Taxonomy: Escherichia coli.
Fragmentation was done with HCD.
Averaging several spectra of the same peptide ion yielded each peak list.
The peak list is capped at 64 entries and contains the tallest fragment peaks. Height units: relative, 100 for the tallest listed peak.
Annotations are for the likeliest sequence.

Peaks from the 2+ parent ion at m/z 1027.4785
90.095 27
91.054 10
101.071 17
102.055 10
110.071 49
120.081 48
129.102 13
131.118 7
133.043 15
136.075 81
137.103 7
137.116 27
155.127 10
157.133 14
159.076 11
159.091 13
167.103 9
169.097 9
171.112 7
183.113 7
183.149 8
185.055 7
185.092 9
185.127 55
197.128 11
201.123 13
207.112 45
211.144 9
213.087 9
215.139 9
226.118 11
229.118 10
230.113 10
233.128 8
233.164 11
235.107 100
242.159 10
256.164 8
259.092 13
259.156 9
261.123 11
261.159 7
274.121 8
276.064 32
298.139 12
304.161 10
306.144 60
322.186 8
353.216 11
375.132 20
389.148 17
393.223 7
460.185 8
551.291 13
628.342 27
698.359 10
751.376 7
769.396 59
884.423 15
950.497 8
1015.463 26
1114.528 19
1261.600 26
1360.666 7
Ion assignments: 110.071: immonium H, 120.081: immonium F, 133.043: immonium C(cam), 136.075: immonium Y, 159.076: GT internal, 185.127: y1, 207.112: a2, 230.113: GTA internal, 235.107: b2, 256.164: AAL internal, 274.121: LC(cam) internal, 276.064: C(cam)D internal, 306.144: b3, 322.186: y2, 375.132: C(cam)DV internal, 389.148: LC(cam)D internal, 393.223: y3, 460.185: ALC(cam)D internal, 551.291: y5, 698.359: y6, 769.396: y7, 884.423: y8, 1015.463: y9, 1114.528: y10, 1261.600: y11, 1360.666: y12
Call: YAALC(cam)DVFVMDAFGTAHR(+10) - secure, 99%
Mods: carbamidomethylation on C5 and a heavy SILAC label on R18; Calculated mass: 2052.9425 Da; Intensity explained: 64%; Protein match: Phosphoglycerate kinase (pgk, P0A799); Position in protein: 129-146; Protein's organism: Escherichia coli; Order not fixed by the main ion series: Y1-A2, L4-D6, G14-T15